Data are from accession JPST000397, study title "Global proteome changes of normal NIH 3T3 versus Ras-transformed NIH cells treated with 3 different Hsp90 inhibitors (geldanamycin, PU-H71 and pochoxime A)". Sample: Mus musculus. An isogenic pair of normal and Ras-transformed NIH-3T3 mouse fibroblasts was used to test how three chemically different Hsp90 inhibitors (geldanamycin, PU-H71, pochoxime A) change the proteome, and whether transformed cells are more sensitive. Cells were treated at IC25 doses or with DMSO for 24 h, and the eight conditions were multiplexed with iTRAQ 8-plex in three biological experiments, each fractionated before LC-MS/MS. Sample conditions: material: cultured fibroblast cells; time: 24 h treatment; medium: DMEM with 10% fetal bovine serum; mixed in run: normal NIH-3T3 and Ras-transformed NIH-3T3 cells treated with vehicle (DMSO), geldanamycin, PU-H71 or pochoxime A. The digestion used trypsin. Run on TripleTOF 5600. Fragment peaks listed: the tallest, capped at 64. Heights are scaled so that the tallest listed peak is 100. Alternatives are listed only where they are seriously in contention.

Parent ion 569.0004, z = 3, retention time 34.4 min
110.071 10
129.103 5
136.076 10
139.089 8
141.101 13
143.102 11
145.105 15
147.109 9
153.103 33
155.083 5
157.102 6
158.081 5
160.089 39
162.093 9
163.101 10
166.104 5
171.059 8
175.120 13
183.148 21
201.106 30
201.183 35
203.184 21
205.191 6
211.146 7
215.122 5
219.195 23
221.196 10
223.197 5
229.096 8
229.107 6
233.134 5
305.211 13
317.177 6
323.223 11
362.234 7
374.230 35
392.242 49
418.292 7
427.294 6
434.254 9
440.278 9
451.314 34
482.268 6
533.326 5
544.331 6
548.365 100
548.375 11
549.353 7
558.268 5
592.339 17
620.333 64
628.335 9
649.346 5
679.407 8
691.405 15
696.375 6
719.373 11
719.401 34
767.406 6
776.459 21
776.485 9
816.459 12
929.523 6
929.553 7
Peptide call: [+304.2054]-SPMVPLPMPK[+304.2054], almost certain
Modifications: an iTRAQ 8-plex tag on the N-terminus and an iTRAQ 8-plex tag on K10
Intensity explained: 38%
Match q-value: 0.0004
Protein's organism: Mus musculus
Measured neutral mass: 1703.979 Da
Order taken from the database: P2-M3
Peak assignments:
* 451.314 = y1
* 548.365 = y2
* 679.407 = y3
* 776.459 = y4
* 392.242 = b1
* 620.333 = b3
* 719.401 = b4
* 816.459 = b5
* 592.339 = a3
* 691.405 = a4
* 305.211 = whole tag